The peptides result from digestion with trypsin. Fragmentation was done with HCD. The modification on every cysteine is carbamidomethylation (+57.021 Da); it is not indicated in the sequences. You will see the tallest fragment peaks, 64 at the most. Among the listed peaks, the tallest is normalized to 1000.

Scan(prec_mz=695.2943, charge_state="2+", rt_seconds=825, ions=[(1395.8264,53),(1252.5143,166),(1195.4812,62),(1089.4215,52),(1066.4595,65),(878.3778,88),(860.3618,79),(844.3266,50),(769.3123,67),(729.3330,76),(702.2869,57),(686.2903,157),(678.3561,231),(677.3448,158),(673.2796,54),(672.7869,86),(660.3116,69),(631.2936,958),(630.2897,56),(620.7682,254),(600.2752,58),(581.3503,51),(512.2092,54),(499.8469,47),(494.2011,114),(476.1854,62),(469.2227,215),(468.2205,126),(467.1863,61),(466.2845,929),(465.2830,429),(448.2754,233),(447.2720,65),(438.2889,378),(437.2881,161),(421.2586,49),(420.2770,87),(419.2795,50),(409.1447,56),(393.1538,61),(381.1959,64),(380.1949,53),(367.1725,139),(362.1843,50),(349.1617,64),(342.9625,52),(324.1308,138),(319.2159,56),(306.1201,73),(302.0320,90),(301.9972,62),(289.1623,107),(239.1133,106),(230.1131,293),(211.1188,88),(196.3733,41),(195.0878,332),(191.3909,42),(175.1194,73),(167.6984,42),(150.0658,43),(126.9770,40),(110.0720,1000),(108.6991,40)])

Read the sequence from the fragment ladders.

The precursor's neutral mass is 1388.574 Da, given m/z 695.2943 and charge 2+.

y ions: C-terminus first, starting mass water plus a proton (19.018):
y1 175.1194: +156.1016 = R
y2 289.1623: +114.0429 = N
y? 660.3116: +371.1493 = a gap, left open
y? 878.3778: +218.0662 = a gap that fits A + M(+15.99), or M + S (order open)
y? 1066.4595: +188.0817 = a gap that fits G + M, or S + T (order open)
y? 1252.5143: +186.0548 = a gap that fits A + D, or E + G (order open)
The whole peptide (MH+) lies 137.07 above the last y ion, matching H

The b series is read from the N-terminus and starts from a proton (1.007):
b2 195.0878: +194.0805 = a gap that fits G + H (order open)
b3 324.1308: +129.0430 = E
b5 512.2092: +188.0784 = a gap that fits G + M, or S + T (order open)
b? 844.3266: +332.1174 = a gap, left open

b 195.0878 plus y 1252.5143 differs from the neutral mass plus two protons by 57.01 = G
b 844.3266 plus y 660.3116 differs from the neutral mass plus two protons by 114.05 = N
b 844.3266 plus y 289.1623 differs from the neutral mass plus two protons by 257.10 = a gap that fits A + W, or C(+57.02) + P, or E + Q (order open)

So far the sequence reads HGE(188.0784 Da)(218.0662 Da)N(257.10 Da)NR, with masses in place of the unread parts.

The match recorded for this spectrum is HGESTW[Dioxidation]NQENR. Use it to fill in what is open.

188.0784 Da is ST, whose residues add up to 188.080.
218.0662 Da is W[Dioxidation], whose residues add up to 218.069.
257.10 Da is QE, whose residues add up to 257.101.
The peptide's calculated mass is 1388.571 Da.

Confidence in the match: probable
Peak assignments:
110.0720	immonium H
195.0878	b(2)
1252.5143	y(10)
686.2903	precursor-18^2+
324.1308	b(3)
494.2011	b(5)-18
289.1623	y(2)
878.3778	y(6)
860.3618	y(6)-18
175.1194	y(1)
306.1201	b(3)-18
660.3116	y(5)
1066.4595	y(8)
1195.4812	y(9)
393.1538	b(4)-18
512.2092	b(5)
844.3266	b(7)